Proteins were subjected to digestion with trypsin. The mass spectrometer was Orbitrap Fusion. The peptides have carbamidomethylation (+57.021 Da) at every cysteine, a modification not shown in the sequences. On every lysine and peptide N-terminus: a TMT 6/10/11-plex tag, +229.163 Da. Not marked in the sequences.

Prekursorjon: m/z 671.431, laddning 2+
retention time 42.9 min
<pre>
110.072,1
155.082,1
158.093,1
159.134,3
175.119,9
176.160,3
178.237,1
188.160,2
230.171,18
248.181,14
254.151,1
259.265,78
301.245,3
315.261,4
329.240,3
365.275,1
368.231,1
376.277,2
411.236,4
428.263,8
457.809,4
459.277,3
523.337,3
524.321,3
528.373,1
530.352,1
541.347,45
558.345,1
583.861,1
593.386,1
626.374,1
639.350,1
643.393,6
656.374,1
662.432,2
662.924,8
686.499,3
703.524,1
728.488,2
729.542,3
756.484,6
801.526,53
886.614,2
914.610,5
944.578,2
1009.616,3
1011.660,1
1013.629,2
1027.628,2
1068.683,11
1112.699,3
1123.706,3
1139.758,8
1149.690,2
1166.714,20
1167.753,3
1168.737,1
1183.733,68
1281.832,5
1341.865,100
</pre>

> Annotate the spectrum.
y1-NH3 158.09
y1 175.12
tag ion 230.17
PGV internal 254.15
a1 301.25
b1 329.24
y4-NH3 411.24
y4 428.26
b4(2+) 457.81
y5-NH3 524.32
y5 541.35
y6-NH3 639.35
y6 656.37
parent-H2O(2+) 662.43
parent-NH3(2+) 662.92
b2 686.50
b3 801.53
a4 886.61
b4 914.61
b5 1011.66
y7 1013.63
b6 1068.68
a7 1139.76
b7 1167.75
parent 1341.87

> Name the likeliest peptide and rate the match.
1. VKDLPGVR: confident

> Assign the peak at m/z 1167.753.
That's b7 at m/z 1167.753, in other words the first 7 residues (VKDLPGV), charge 1+.

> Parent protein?
Small ribosomal subunit protein uS12 (rpsL, P21472), residues 100 to 107.